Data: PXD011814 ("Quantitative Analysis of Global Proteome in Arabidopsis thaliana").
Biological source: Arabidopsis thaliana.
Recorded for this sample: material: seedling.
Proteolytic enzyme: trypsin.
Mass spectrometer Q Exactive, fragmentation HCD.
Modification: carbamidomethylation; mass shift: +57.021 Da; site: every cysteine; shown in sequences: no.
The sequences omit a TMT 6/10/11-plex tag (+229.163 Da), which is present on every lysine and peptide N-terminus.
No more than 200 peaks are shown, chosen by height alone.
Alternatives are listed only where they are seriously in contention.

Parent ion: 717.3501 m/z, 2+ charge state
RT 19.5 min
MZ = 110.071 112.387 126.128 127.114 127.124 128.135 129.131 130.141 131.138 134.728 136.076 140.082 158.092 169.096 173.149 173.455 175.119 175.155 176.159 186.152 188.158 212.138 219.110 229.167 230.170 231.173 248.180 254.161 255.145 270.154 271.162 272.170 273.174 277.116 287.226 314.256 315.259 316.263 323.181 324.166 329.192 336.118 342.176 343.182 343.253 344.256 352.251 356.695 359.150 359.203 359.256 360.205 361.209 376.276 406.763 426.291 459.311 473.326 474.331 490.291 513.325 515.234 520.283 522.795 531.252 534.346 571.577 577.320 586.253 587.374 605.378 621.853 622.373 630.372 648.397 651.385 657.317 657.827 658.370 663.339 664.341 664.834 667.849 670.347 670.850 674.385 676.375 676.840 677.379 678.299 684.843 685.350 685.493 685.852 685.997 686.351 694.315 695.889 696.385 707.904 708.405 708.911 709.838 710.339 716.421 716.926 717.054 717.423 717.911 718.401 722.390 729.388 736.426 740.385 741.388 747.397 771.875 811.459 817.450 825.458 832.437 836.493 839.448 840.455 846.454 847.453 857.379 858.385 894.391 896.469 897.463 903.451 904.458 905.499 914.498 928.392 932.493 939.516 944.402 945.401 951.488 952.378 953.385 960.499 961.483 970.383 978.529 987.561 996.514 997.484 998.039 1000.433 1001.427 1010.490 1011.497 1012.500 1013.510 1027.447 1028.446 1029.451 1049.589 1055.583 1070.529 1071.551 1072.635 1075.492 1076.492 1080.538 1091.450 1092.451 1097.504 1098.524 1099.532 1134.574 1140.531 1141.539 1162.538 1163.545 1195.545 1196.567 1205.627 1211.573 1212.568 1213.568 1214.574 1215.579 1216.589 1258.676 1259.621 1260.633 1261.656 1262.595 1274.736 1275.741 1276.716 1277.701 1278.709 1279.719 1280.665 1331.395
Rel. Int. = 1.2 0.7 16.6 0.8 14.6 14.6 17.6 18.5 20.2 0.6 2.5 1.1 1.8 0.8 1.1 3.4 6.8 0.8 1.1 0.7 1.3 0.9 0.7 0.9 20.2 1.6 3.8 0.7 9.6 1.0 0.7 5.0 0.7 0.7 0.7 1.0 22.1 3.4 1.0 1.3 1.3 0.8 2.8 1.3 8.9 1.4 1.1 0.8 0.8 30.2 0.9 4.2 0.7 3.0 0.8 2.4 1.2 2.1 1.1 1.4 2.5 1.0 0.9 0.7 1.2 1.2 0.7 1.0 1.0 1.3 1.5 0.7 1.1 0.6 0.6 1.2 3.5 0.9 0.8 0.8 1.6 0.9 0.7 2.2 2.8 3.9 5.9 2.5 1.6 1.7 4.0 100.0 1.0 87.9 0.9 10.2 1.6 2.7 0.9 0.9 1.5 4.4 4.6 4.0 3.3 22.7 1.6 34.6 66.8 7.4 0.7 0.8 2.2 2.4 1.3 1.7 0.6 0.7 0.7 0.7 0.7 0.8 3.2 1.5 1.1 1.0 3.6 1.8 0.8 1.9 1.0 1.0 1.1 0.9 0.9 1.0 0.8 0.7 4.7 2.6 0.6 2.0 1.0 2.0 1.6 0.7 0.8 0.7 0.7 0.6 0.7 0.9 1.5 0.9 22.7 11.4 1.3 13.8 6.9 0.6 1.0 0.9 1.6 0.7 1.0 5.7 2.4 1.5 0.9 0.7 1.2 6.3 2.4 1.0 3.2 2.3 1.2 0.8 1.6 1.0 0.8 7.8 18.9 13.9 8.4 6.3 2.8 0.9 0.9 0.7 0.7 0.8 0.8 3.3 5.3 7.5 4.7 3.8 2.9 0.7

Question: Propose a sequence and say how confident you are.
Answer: IM[Oxidation]SYYGDSPR (almost certain)

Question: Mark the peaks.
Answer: reporter at 126.13, reporter at 127.12, reporter at 128.14, reporter at 129.13, reporter at 130.14, reporter at 131.14, immonium Y at 136.08, y1-NH3 at 158.09, y1 at 175.12, tag ion at 230.17, tag ion isotope at 231.17, y2-H2O at 254.16, y2-NH3 at 255.15, y2 at 272.17, y2 isotope at 273.17, a1 at 315.26, a1 isotope at 316.26, YGD internal at 336.12, y3-NH3 at 342.18, y3-NH3 isotope at 343.18, b1 at 343.25, b1 isotope at 344.26, y3 at 359.20, y3 isotope at 360.21, y3 2nd isotope at 361.21, b2-CH4SO at 426.29, b2 at 490.29, b3-CH4SO at 513.33, y5 at 531.25, b3 at 577.32, prec-CH4SO++ at 685.35, prec-CH4SO++ isotope at 685.85, prec-CH4SO++ 2nd isotope at 686.35, y6 at 694.32, b4 at 740.39, b4 isotope at 741.39, b5-CH4SO at 839.45, b5-CH4SO isotope at 840.46, y7 at 857.38, y7 isotope at 858.39, b6-CH4SO at 896.47, b5 at 903.45, y8 at 944.40, y8 isotope at 945.40, b7-CH4SO at 1011.50, b7-CH4SO isotope at 1012.50, b7-CH4SO 2nd isotope at 1013.51, y9-CH4SO at 1027.45, y9-CH4SO isotope at 1028.45, y9-CH4SO 2nd isotope at 1029.45, b7 at 1075.49, b7 isotope at 1076.49, y9 at 1091.45, y9 isotope at 1092.45, b8-CH4SO at 1098.52, b8-CH4SO isotope at 1099.53, b8 at 1162.54, b8 isotope at 1163.55

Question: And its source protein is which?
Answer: 4-hydroxy-3-methylbut-2-en-1-yl diphosphate synthase (ferredoxin), chloroplastic (ISPG, F4K0E8), residues 246 to 255 (other genes whose proteins hold it: 2).